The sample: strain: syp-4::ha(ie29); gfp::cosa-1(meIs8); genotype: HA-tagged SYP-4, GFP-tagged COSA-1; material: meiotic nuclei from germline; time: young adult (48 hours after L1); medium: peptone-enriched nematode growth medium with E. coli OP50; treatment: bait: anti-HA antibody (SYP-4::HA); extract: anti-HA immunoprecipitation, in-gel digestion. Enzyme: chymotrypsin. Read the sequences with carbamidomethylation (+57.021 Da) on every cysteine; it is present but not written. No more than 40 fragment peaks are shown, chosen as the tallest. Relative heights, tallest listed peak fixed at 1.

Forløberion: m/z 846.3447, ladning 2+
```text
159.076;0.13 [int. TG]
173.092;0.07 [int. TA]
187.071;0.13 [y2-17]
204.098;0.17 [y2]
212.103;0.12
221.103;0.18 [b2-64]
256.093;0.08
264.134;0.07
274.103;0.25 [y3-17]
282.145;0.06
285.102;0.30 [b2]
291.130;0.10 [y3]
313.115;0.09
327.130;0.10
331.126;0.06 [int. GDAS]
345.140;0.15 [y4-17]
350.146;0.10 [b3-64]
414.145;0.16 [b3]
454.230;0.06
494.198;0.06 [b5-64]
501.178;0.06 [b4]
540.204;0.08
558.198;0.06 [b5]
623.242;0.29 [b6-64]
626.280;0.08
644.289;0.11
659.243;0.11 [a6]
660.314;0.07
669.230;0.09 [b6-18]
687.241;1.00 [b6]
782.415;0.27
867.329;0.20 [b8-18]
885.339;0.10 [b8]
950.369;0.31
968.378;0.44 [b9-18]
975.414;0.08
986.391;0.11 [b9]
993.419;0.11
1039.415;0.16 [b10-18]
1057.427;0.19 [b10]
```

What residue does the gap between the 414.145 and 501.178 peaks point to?
The separation is 87.033, consistent with serine (S) at residue mass 87.032.

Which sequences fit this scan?
M(ox)HESGEPTTATGDASAN - 0.98

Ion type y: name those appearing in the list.
y2 and y3.

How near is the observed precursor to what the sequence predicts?
The error is +0.5 ppm, given a calculated m/z of 846.3443.